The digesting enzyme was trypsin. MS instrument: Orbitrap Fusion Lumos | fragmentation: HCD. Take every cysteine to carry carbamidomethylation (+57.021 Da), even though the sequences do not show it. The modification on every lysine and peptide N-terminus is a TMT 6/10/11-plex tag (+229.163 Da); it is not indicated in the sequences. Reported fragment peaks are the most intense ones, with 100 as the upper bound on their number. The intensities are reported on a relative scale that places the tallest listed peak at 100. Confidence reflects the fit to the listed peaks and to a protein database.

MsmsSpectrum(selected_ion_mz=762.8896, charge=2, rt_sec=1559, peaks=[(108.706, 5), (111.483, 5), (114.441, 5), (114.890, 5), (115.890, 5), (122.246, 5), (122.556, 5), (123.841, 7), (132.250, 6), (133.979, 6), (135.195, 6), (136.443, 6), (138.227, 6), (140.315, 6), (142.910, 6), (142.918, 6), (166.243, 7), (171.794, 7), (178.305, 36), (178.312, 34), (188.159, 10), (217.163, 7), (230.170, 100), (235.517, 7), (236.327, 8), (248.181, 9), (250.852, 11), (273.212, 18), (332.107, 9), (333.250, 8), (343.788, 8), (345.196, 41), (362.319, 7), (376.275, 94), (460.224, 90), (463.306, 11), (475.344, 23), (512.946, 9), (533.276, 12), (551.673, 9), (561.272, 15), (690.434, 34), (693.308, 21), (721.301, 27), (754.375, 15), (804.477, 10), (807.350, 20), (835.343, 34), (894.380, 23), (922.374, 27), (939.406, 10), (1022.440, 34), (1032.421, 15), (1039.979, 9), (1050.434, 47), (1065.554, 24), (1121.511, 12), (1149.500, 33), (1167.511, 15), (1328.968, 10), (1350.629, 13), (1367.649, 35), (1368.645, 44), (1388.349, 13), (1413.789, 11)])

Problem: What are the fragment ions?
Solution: y1 +K 376.275, y2 +V 475.344, y4 +SQ 690.434, y5 +N 804.477, y7 +TC 1065.554, y7^2 533.276, b1 +D 345.196, b2 +D 460.224, b3 +T 561.272, b4 +C 721.301, b5 +N 835.343, b6 +S 922.374, b7 +Q 1050.434, b8 +V 1149.500, b7-18 1032.421, a4 693.308, a5 807.350, a6 894.380, a7 1022.440, a8 1121.511, precursor-17^2 754.375, intact tag 230.170

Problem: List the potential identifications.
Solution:
#1 DDTCNSQVK (0.99)